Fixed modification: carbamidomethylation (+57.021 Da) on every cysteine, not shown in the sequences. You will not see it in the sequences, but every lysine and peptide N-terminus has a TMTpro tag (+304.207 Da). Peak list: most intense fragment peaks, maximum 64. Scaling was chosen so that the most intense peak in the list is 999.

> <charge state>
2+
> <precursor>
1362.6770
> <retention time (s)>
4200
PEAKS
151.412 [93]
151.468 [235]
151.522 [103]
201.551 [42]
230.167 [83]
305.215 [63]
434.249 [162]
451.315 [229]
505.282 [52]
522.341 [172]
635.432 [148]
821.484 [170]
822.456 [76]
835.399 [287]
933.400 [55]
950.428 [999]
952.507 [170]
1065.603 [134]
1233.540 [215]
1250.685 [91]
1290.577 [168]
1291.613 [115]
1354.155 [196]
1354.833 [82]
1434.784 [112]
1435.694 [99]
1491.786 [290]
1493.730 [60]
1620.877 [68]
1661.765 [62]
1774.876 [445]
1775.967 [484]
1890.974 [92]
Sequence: EATNDDPWGPSGQLMGEIAK (strong, 90%)
Modifications: only the fixed ones | Elemental formula: C106[13C]14H188N26[15N]4O39S | Calculated monoisotopic mass: 2723.3722 Da | Mass error: -12.0 ppm | Share of listed intensity explained: 57% | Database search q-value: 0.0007 | Neutral mass: 2723.339 Da
Ion assignments: {"451.315": "y1", "635.432": "y3", "821.484": "y5", "1065.603": "y7", "1250.685": "y9", "1434.784": "y11", "1491.786": "y12", "434.249": "b1", "505.282": "b2", "835.399": "b5", "950.428": "b6", "1233.540": "b8", "1290.577": "b9", "933.400": "b6-NH3", "1354.155": "prec-NH3 2+"}

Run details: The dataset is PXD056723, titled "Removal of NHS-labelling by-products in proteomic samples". Species listed for the study: Homo sapiens and Bos taurus. The sample: strain: Expi293; material: cell line tryptic peptides; treatment: Tris quench. Proteolysis: trypsin. Fragmentation was carried out by HCD, with Orbitrap Ascend as the instrument.